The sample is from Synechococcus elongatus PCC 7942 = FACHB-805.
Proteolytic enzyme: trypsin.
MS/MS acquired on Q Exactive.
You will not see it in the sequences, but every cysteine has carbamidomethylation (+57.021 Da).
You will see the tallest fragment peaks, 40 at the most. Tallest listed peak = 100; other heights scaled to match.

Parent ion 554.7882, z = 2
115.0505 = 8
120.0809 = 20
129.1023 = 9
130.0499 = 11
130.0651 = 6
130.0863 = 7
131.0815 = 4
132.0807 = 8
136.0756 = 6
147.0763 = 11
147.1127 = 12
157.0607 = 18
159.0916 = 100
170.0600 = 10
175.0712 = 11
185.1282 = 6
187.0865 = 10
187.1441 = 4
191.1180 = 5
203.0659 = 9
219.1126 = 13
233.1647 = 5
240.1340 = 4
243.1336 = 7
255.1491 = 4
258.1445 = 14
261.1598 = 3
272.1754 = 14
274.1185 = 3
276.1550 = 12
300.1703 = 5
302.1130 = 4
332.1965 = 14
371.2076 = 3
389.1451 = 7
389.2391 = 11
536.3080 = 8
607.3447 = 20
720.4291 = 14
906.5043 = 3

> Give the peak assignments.
y1 147.1127; y2 276.1550; y3 389.2391; y4 536.3080; y5 607.3447; y6 720.4291; y7 906.5043; b2 203.0659; b3 389.1451; y1-H2O 129.1023; y1-NH3 130.0863; y2-H2O 258.1445; a2 175.0712; int. IA 185.1282; int. AF-CO 191.1180; int. AF 219.1126; int. FL-CO 233.1647; int. LE 243.1336; int. FL 261.1598; int. WI-CO 272.1754; int. DW-CO 274.1185; int. WI 300.1703; int. DW 302.1130; int. IAF 332.1965; int. WIA 371.2076; imm. F 120.0809; imm. W 159.0916

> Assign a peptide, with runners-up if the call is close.
SDWIAFLEK, 99%